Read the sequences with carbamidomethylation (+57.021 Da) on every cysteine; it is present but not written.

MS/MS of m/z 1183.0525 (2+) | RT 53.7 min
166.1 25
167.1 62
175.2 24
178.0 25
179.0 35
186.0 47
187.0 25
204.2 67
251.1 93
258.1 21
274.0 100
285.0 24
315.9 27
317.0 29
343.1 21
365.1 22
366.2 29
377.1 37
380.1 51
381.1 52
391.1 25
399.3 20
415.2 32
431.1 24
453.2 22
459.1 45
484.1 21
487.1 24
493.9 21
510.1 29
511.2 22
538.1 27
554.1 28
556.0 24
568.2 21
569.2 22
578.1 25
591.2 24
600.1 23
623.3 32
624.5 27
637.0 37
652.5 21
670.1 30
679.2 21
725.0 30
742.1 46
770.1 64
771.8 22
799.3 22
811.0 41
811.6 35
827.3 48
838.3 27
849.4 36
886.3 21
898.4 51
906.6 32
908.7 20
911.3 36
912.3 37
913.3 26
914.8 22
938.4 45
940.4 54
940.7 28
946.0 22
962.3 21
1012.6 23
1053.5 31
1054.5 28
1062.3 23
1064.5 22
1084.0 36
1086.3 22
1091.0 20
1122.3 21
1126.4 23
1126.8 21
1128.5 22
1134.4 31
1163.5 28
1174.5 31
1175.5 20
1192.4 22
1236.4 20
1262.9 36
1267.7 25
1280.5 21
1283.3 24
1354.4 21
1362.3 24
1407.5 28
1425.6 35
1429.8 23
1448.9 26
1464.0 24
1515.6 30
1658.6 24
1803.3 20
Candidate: LHENEFGIASTLDSSQCVTEK
Certainty: 99%
Modified residues: only the fixed ones
Chemical formula: C99H157N27O38S
Bond coverage: 11 of 20
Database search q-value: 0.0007
Cleavage: one end was not made by the enzyme
Order taken from the database: N4-E5, F6-G7, T11-L12, S14-V18, T19-K21
Ions assigned: b2+ (251.1) | b6+ or y14++ (770.1) | b8+ (940.4) | b3+ (380.1) | b7+ (827.3) | y8+ (938.4) | y3+ (377.1) | y13+ (1425.6) | b5+ (623.3) | y9+ (1053.5) | y11+ (1267.7) | y20++ (1126.4) | a7+ (799.3) | y12+ (1354.4) | y2-H2O+ (258.1)

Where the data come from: The protease used was trypsin. Fragmentation mode: HCD. Fragment tolerance: 0.5 m/z.